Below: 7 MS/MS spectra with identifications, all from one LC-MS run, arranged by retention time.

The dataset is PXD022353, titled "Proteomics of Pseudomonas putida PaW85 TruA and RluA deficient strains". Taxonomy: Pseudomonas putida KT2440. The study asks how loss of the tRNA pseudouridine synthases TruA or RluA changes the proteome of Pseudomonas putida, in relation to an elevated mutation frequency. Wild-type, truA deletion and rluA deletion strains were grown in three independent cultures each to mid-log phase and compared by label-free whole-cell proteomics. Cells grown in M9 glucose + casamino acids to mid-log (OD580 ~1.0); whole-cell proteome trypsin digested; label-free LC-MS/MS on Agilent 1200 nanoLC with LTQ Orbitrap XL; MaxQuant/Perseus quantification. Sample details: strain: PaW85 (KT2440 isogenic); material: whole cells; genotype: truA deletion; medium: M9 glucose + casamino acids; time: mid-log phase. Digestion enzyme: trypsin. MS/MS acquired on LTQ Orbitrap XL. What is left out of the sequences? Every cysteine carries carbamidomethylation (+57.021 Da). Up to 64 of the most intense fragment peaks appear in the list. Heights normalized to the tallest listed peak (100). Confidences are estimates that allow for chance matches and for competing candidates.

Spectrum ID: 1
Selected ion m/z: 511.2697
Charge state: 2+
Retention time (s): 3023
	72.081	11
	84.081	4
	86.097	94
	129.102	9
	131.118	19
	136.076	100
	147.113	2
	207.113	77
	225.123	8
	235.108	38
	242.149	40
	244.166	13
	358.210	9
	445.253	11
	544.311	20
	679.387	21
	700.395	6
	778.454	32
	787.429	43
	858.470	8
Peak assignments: y1 (147.11), y2 (244.17), y3 (358.21), y5 (544.31), y7 (700.40), y8 (787.43), y9 (858.47), b2 (235.11), y1-H2O (129.10), a2 (207.11), imm(V) (72.08), imm(K-NH3) (84.08), imm(Y) (136.08)
Top candidate: YASGVSVNPK
Confidence in the match: confident
Intensity explained: 60%
Bond coverage: 7 of 9
Taxon: Pseudomonas putida

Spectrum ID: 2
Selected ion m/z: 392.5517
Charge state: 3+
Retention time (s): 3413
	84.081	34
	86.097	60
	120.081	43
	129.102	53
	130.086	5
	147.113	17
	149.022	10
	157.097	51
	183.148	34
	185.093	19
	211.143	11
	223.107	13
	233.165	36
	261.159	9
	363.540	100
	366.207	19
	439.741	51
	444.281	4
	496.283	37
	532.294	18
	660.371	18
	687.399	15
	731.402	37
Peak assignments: y1 (147.11), y6 (660.37), y7 (731.40), y7^2 (366.21), y8^2 (439.74), y9^2 (496.28), y10^3 (363.54), b2 (185.09), y1-H2O (129.10), y1-NH3 (130.09), a2 (157.10), int PL-CO (183.15), int PL (211.14), int LF-CO (233.17), int LF (261.16), imm(K-NH3) (84.08), imm(L/I) (86.10), imm(F) (120.08)
Top candidate: SPLFAGAKQEK
Confidence in the match: confident
Intensity explained: 91%
Bond coverage: 6 of 10
Taxon: Pseudomonas putida

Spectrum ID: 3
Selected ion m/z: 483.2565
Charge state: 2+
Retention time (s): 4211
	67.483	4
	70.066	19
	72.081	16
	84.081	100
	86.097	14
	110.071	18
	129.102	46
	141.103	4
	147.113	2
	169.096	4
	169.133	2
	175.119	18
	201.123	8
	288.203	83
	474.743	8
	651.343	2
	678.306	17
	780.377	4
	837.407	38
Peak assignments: y1 (175.12), y2 (288.20), y5 (651.34), y6 (780.38), y7 (837.41), b6 (678.31), b2-NH3 (169.10), p-NH3^2 (474.74), imm(K-NH3) (84.08), imm(L/I) (86.10)
Top candidate: KGETFDLR
Confidence in the match: confident
Intensity explained: 71%
Bond coverage: 5 of 7
Taxon: Pseudomonas putida

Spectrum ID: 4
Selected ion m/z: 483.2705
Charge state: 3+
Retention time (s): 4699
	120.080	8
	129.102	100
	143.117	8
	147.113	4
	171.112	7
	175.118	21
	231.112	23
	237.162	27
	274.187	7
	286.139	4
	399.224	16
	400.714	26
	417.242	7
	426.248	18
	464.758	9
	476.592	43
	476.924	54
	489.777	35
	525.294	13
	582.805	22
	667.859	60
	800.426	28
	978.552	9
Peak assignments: y1 (175.12), y8 (978.55), y8^2 (489.78), y9^2 (525.29), y10^2 (582.81), y12^2 (667.86), b2 (171.11), b4 (399.22), a2 (143.12), int GID (286.14)
Top candidate: IGIDAPKDVQVHR
Confidence in the match: confident
Intensity explained: 36%
Bond coverage: 6 of 12
Taxon: Pseudomonas putida

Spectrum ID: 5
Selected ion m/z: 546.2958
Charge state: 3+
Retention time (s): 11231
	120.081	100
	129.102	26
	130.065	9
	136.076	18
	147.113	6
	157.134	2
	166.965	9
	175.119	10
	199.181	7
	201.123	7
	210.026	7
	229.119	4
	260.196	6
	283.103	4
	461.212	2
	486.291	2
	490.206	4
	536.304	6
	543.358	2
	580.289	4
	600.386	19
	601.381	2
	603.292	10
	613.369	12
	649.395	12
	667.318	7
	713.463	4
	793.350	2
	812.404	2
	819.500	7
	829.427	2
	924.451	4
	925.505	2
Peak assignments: y1 (147.11), y2 (260.20), y4 (536.30), y5 (649.40), y7 (819.50), b4 (490.21), b5 (603.29), y1-H2O (129.10), imm(F) (120.08)
Top candidate: M[Oxidation]RDALNTGLIEFLK
Confidence in the match: confident
Intensity explained: 56%
Bond coverage: 7 of 13
Taxon: Pseudomonas putida

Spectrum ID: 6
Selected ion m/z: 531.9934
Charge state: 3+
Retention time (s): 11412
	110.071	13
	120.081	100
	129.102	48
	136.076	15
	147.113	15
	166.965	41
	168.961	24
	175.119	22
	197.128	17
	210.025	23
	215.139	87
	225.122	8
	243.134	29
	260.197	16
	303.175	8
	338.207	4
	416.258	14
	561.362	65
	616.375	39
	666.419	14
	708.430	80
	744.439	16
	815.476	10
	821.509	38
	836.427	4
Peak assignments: y1 (175.12), y2 (303.18), y3 (416.26), y5 (616.38), y6 (744.44), y7 (815.48), b6 (666.42)
Top candidate: VKDLPLLAQSLLQR
Confidence in the match: confident
Intensity explained: 16%
Bond coverage: 7 of 13
Taxon: Pseudomonas putida

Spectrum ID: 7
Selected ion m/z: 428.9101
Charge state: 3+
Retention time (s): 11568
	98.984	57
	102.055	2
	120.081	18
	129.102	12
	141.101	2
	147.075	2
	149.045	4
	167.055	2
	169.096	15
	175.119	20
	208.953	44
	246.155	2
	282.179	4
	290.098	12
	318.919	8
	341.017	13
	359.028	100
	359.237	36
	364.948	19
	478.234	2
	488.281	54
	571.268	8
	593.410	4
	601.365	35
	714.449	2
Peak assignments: y1 (175.12), y2 (246.16), y3 (359.24), y4 (488.28), y5 (601.37), y6 (714.45), b3 (290.10), b6 (571.27), a2 (147.08), int LPA (282.18), imm(E) (102.06)
Top candidate: SSDLPALIELAR
Confidence in the match: confident
Intensity explained: 37%
Bond coverage: 7 of 11
Taxon: Pseudomonas putida